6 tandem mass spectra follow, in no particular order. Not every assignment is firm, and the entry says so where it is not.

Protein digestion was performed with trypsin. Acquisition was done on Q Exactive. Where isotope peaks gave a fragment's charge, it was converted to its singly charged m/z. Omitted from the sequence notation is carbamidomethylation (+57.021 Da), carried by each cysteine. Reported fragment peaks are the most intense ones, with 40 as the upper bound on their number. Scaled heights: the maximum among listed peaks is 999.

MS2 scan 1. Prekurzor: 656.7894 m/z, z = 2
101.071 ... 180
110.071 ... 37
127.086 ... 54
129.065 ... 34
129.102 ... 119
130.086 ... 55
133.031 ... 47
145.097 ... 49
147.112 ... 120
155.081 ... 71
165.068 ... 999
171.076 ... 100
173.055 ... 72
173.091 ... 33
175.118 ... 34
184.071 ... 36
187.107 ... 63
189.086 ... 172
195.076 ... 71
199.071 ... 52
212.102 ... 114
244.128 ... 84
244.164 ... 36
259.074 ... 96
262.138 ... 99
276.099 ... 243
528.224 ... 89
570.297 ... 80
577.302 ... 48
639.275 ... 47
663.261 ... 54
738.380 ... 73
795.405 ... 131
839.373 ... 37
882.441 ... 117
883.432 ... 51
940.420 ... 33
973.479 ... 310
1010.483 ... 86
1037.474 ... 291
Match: M[Oxidation]QPTTM[Oxidation]TDIDK (99%)
Peak assignments:
imm(Q) 101.07
y1-H2O 129.10
y1-NH3 130.09
y1 147.11
b2-CH4SO 212.10
y2-H2O 244.13
b2-NH3 259.07
y2 262.14
b2 276.10
PTTM[Oxidation]TD internal 663.26
y7 839.37
y8 940.42
y9-CH4SO 973.48
y9 1037.47

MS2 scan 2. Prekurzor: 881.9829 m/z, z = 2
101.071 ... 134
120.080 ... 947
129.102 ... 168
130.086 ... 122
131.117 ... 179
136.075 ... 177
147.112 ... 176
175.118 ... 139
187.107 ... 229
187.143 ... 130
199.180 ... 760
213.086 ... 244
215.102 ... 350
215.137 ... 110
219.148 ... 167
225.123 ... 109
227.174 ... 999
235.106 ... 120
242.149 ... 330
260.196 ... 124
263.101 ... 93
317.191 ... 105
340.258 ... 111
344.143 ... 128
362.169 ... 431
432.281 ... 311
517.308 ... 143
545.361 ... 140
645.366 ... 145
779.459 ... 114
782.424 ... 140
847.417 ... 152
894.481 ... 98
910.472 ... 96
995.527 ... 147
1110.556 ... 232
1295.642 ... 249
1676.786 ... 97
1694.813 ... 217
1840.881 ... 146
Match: ILLQNADTDAYITALK (99%)
Peak assignments:
imm(Q) 101.07
y1-H2O 129.10
y1-NH3 130.09
imm(Y) 136.08
y1 147.11
IT-CO internal 187.14
a2 199.18
IT internal 215.14
b2 227.17
AY internal 235.11
LQ internal 242.15
y2 260.20
b3 340.26
y4 432.28
y5 545.36
y7 779.46
y8 894.48
y9 995.53
y10 1110.56
y12 1295.64

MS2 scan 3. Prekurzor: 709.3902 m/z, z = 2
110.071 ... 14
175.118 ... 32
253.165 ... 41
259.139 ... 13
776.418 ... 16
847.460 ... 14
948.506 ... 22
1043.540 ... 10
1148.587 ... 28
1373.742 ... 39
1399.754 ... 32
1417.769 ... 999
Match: LRAETAGSGVTVTR (90%)
Peak assignments:
y1 175.12
b2-NH3 253.17
y2-NH3 259.14
y8 776.42
y9 847.46
y10 948.51
b11 1043.54
y12 1148.59
prec 1417.77

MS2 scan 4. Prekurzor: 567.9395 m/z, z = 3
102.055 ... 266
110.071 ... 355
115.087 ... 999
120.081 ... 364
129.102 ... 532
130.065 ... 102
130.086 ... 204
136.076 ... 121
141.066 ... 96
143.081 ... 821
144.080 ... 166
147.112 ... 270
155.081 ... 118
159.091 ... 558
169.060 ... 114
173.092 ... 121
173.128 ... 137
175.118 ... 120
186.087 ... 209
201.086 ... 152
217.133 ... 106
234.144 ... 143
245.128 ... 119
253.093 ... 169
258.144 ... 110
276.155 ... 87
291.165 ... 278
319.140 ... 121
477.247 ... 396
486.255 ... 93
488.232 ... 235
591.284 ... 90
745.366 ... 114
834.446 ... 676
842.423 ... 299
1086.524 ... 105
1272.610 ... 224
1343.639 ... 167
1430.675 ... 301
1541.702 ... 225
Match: AAESAWDHPFLWGSK (99%)
Peak assignments:
imm(E) 102.06
imm(H) 110.07
a2 115.09
imm(F) 120.08
y1-H2O 129.10
y1-NH3 130.09
b2 143.08
y1 147.11
imm(W) 159.09
AE-CO internal 173.09
AE internal 201.09
PF-CO internal 217.13
y2 234.14
PF internal 245.13
DH internal 253.09
y3 291.17
y4 477.25
y8++ 486.26
y7 834.45
y9 1086.52
y10 1272.61
y11 1343.64
y12 1430.68
y13-H2O 1541.70

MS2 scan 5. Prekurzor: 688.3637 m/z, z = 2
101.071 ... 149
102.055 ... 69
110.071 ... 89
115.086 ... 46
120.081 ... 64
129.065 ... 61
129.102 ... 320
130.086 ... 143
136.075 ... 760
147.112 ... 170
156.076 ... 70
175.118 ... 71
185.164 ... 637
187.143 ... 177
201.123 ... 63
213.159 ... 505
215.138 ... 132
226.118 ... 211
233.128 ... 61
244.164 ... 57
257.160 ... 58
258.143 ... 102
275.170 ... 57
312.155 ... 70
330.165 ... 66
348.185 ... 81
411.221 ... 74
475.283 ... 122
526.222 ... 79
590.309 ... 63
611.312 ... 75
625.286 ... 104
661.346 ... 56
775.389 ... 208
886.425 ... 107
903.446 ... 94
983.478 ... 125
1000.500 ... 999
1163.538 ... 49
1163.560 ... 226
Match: LVYPQNADSLQK (50%); alternatively IVYPQNADSLQK (50%)
Peak assignments, taking the likeliest candidate:
imm(Q) 101.07
y1-H2O 129.10
y1-NH3 130.09
imm(Y) 136.08
y1 147.11
a2 185.16
SL internal 201.12
b2 213.16
PQ internal 226.12
y2-H2O 257.16
y2-NH3 258.14
y2 275.17
y4 475.28
PQNAD internal 526.22
y5 590.31
y6 661.35
y7 775.39
y8-NH3 886.43
y8 903.45
y9-NH3 983.48
y9 1000.50
y10 1163.56

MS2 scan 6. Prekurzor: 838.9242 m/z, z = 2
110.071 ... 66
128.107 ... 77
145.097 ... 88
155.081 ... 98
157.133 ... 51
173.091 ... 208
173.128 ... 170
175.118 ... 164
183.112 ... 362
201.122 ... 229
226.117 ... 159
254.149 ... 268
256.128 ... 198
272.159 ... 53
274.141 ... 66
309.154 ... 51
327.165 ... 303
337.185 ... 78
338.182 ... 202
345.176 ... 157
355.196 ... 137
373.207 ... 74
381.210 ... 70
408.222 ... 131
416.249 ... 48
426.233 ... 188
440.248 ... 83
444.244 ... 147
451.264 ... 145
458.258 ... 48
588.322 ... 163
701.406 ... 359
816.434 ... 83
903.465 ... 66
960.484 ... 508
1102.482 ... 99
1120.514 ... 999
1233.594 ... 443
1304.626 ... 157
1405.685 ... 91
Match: VTATAICGSDLHLYR (99%)
Peak assignments:
imm(H) 110.07
TA-CO internal 145.10
TA-H2O internal 155.08
TA internal 173.09
a2 173.13
y1 175.12
b2-H2O 183.11
b2 201.12
b3-H2O 254.15
TAT-H2O internal 256.13
b3 272.16
TAT internal 274.14
y2 338.18
TATA internal 345.18
b4-H2O 355.20
b4 373.21
a5 416.25
b5-H2O 426.23
b5 444.24
y3 451.26
y4 588.32
y5 701.41
y6 816.43
y7 903.47
y8 960.48
y9 1120.51
y10 1233.59
y11 1304.63
y12 1405.69